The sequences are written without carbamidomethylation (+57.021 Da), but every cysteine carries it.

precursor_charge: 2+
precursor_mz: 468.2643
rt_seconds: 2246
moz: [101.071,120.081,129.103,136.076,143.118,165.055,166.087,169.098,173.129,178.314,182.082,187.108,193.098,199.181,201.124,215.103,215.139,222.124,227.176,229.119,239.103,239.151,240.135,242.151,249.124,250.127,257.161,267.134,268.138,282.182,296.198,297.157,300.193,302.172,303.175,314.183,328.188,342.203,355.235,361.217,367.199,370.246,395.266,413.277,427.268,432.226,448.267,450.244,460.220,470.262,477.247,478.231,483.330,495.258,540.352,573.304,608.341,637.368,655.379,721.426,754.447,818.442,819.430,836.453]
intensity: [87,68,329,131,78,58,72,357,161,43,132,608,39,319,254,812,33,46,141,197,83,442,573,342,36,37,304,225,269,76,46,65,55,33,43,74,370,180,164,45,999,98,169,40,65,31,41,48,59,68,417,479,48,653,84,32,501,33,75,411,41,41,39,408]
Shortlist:
1. VDLIQKGY	99%
Elemental formula: C43H70N10O13; Theoretical neutral mass: 934.5124 Da; Cleavages seen: 7 of 7; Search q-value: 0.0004; Observed mass: 934.514 Da; Termini: one end was not made by the enzyme; Stretches of unproven order: none
Ion assignments:
y3 367.20
b2 215.10
y4 495.26
a2 187.11
y5 608.34
y4-NH3 478.23
y4-H2O 477.25
y6 721.43
y7 836.45
b3 328.19
IQ internal 242.15
LI-CO internal 199.18
QK internal 257.16
DL-CO internal 201.12
DL internal 229.12
DLI internal 342.20
LIQ internal 355.24
LI internal 227.18
y1 182.08
immonium Y 136.08
IQK internal 370.25
immonium Q 101.07
y2 239.10
QKG internal 314.18
DLIQ internal 470.26
IQKG internal 427.27
a3 300.19
LIQK internal 483.33
y6^2+ 361.22
b7 754.45
y7-H2O 818.44
y7-NH3 819.43

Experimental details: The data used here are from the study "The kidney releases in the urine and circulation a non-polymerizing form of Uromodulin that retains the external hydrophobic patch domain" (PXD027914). Source organism: Homo sapiens. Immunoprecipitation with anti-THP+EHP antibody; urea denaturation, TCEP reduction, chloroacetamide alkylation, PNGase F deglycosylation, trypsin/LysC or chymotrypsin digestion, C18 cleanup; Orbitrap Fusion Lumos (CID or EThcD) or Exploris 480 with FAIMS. Protein cleavage by chymotrypsin. Peptides were fragmented with HCD.